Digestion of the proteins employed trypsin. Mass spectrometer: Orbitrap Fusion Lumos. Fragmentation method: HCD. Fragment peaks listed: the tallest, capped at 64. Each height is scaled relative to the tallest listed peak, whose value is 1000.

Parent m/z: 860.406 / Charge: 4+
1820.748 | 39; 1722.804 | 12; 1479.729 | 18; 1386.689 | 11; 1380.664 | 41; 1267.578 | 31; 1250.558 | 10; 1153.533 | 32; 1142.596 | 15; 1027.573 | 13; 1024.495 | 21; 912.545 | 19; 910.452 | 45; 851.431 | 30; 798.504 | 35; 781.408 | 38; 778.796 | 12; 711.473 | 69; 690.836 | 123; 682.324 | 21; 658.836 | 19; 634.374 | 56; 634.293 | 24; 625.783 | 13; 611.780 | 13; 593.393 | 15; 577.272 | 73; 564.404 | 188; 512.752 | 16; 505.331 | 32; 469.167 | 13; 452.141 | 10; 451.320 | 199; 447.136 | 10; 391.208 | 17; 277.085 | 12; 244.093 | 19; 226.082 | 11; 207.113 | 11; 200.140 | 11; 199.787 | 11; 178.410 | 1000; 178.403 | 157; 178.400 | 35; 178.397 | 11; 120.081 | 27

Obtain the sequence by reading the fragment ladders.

The precursor sits at m/z 860.406 with charge 4+, so the neutral mass is 3437.595 Da.

y series read C-terminus first; origin at water plus a proton (19.018):
y1 451.320: +432.302 = K(+304.21)
y2 564.404: +113.084 = L/I
y3 711.473: +147.069 = F
y4 798.504: +87.031 = S
y5 912.545: +114.041 = N
y6 1027.573: +115.028 = D
y7 1142.596: +115.023 = D
Taking the last y ion from MH+ leaves 2296.01 = residues left unassigned

b-ion series, N-terminus onward, starting at 1.007 (a proton):
b2 505.331: +504.324 = a gap consistent with L/I + S, or T + V, after taking off the terminal +304.21
b3 634.374: +129.043 = E
b4 781.408: +147.034 = M(+15.99)
b5 910.452: +129.044 = E
b6 1024.495: +114.043 = N
b7 1153.533: +129.038 = E
b8 1267.578: +114.045 = N
b9 1380.664: +113.086 = L/I
b10 1479.729: +99.065 = V
b12 1722.804: +243.075 = a gap consistent with D + Q, or E + N

From b 1722.804, y 1142.596 and the neutral mass: 574.21 = residues left unassigned

Partial sequence: <504.324>EM[Oxidation]ENENLV<243.075><574.21>DDNSFLK[TMTpro]. L = Leu or Ile.

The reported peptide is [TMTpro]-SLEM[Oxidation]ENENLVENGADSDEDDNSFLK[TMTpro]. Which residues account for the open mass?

504.324 Da is [TMTpro]-SL, whose residues add up to 504.323.
243.075 Da is EN, whose residues add up to 243.086.
574.21 Da is GADSDE, whose residues add up to 574.187.
The whole peptide comes to 3437.591 Da, against 3437.595 measured.

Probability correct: 0.99
Fragment annotation: {"120.081": "Imm-F", "244.093": "int GAD", "447.136": "int DSDE", "451.320": "y1", "505.331": "b2", "564.404": "y2", "634.374": "b3", "711.473": "y3", "781.408": "b4", "798.504": "y4", "910.452": "b5", "912.545": "y5", "1024.495": "b6", "1027.573": "y6", "1142.596": "y7", "1153.533": "b7", "1250.558": "b8-17", "1267.578": "b8", "1380.664": "b9", "1479.729": "b10", "1722.804": "b12"}